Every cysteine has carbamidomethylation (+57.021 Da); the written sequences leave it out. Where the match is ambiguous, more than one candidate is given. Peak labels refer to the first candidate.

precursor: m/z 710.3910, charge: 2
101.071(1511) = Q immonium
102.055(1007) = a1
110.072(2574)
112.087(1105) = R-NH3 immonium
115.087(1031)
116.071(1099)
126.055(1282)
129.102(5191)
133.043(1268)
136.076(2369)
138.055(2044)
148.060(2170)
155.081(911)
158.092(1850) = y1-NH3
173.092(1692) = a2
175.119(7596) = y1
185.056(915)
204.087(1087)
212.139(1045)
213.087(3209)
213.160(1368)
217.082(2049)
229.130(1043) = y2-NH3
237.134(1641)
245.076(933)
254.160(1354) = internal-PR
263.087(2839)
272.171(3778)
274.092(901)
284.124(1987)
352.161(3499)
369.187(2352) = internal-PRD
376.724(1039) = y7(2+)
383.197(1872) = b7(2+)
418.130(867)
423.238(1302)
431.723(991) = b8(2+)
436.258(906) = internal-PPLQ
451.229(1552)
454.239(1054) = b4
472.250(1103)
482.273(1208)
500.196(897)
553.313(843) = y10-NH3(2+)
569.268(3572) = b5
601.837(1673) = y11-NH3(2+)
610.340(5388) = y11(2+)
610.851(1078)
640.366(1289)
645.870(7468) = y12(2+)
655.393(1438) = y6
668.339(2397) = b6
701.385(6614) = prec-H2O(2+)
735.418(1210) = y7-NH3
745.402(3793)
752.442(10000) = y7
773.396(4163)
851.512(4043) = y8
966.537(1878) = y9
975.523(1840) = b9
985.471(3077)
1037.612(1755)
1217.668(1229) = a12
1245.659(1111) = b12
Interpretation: EAPRDVPPLQAAR
Confidence: near certain, 99%
Calculated monoisotopic mass: 1418.7630 Da; Mass error: +3.1 ppm; Matched intensity: 53%; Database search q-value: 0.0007; From protein: Putative transmembrane protein INAFM2 (INAFM2, P0DMQ5); Location: 105-117; Observed mass: 1418.767 Da; Residues the ladder does not order: P3-R4, Q10-A12

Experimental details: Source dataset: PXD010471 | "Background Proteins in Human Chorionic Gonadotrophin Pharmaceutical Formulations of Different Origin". Sample from Homo sapiens. Enzyme: trypsin. Run on Q Exactive, fragmented with HCD.